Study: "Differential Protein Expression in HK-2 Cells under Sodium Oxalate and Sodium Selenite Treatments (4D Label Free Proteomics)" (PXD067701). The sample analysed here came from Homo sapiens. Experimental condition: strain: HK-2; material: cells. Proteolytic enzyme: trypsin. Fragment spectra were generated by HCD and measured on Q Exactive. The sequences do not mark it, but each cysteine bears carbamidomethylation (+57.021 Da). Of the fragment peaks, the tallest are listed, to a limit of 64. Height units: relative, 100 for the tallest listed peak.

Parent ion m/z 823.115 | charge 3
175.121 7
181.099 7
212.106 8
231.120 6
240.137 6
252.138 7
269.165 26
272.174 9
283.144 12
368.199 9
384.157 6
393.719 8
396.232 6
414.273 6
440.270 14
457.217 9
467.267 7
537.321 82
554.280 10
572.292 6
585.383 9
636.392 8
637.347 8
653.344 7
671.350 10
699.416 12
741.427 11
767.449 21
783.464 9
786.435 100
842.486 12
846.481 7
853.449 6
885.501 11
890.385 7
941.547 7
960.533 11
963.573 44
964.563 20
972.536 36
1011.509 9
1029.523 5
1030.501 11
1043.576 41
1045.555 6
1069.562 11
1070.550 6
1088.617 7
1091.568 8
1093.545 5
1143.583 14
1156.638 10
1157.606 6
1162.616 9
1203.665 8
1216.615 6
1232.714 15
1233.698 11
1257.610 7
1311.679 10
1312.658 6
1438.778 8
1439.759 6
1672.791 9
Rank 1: SADGALGVSISAPGGAIASVPNWTLR (confidence 90%)
Formula: C108H175N31O35; Matched intensity: 38%; Bonds covered: 8 of 25; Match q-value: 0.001; Protein match: Tripeptidyl-peptidase 2 (TPP2, P29144); Residues: 415-440; Precursor neutral mass: 2466.323 Da
Peak identities:
175.121 7 "y1"
181.099 7 "n/a"
212.106 8 "internal PGG"
231.120 6 "n/a"
240.137 6 "n/a"
252.138 7 "n/a"
269.165 26 "n/a"
272.174 9 "n/a"
283.144 12 "internal APGG"
368.199 9 "n/a"
384.157 6 "b5-H2O"
393.719 8 "y6++"
396.232 6 "n/a"
414.273 6 "n/a"
440.270 14 "n/a"
457.217 9 "n/a"
467.267 7 "internal PGGAIA"
537.321 82 "n/a"
554.280 10 "n/a"
572.292 6 "n/a"
585.383 9 "n/a"
636.392 8 "n/a"
637.347 8 "n/a"
653.344 7 "b8-H2O"
671.350 10 "b8"
699.416 12 "n/a"
741.427 11 "n/a"
767.449 21 "n/a"
783.464 9 "n/a"
786.435 100 "y6"
842.486 12 "n/a"
846.481 7 "y17-H2O++"
853.449 6 "b10-H2O"
885.501 11 "y7"
890.385 7 "n/a"
941.547 7 "n/a"
960.533 11 "n/a"
963.573 44 "n/a"
964.563 20 "n/a"
972.536 36 "y8"
1011.509 9 "b12-H2O"
1029.523 5 "b12"
1030.501 11 "n/a"
1043.576 41 "y9"
1045.555 6 "n/a"
1069.562 11 "n/a"
1070.550 6 "n/a"
1088.617 7 "y23-H2O++"
1091.568 8 "n/a"
1093.545 5 "n/a"
1143.583 14 "n/a"
1156.638 10 "y10"
1157.606 6 "n/a"
1162.616 9 "n/a"
1203.665 8 "n/a"
1216.615 6 "n/a"
1232.714 15 "n/a"
1233.698 11 "n/a"
1257.610 7 "n/a"
1311.679 10 "b16"
1312.658 6 "n/a"
1438.778 8 "y14"
1439.759 6 "n/a"
1672.791 9 "n/a"